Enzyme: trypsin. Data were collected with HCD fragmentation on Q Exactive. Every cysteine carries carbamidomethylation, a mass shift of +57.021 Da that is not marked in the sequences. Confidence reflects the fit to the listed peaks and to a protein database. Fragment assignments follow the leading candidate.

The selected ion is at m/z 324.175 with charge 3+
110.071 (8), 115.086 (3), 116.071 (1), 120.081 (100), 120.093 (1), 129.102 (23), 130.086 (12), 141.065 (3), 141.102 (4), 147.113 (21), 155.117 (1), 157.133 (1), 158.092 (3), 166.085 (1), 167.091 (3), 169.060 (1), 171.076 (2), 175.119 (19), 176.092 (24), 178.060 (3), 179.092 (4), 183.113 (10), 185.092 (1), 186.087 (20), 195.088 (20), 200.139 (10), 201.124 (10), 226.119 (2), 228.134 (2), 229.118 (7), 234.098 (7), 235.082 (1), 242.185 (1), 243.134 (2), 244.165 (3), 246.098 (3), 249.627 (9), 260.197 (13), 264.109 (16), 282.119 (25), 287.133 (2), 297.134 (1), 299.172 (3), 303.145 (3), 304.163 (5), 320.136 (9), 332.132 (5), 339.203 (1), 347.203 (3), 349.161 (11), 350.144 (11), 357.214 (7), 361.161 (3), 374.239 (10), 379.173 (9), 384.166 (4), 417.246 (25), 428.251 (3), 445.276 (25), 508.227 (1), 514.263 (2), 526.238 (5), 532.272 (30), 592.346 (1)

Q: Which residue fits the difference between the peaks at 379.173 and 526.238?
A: Measured gap 147.065 versus residue mass 147.068: a match to phenylalanine (F).

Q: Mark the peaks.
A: y1 at 147.113, y2 at 260.197, y3 at 374.239, y4 at 445.276, y5 at 592.346, b2 at 195.088, b3 at 282.119, b4 at 379.173, b5 at 526.238, y1-18 at 129.102, y1-17 at 130.086, y2-18 at 242.185, y3-17 at 357.214, y4-17 at 428.251, b3-18 at 264.109, b4-18 at 361.161, b5-18 at 508.227, a2 at 167.091, int AN-28 at 158.092, int SP at 185.092, int AN at 186.087, int NL-28 at 200.139, int NL at 228.134, int ANL at 299.172, immonium H at 110.071, immonium F at 120.081

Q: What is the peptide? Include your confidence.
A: GHSPFANLK - 99%